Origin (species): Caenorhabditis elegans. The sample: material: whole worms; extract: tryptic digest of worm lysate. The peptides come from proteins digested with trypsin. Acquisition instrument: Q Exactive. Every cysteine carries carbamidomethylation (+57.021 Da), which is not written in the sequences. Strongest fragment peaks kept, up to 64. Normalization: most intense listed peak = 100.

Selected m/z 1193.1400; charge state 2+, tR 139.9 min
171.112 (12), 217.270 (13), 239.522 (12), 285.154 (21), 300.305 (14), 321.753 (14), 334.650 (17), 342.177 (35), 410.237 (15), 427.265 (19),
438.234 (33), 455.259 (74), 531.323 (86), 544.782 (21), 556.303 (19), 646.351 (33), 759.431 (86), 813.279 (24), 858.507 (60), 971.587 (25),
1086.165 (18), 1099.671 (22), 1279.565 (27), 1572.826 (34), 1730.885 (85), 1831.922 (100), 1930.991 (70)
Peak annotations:
y5+ 531.32
y6+ 646.35
y7+ 759.43
y8+ 858.51
y9+ 971.59
y14+ 1572.83
y16+ 1730.89
y17+ 1831.92
y18+ 1930.99
b2+ 171.11
b4+ 342.18
b5+ 455.26
y4-NH3+ 427.27
b5-NH3+ 438.23
GNI internal 285.15
Interpretation: AVGNIVTGTDEQTQLVLDSGVLR
Confidence: 99%
Lower-ranked matches: n/a
Modified residues: none
Calculated mass: 2384.2547 Da
Mass error: +4.5 ppm
Bonds covered: 11 of 22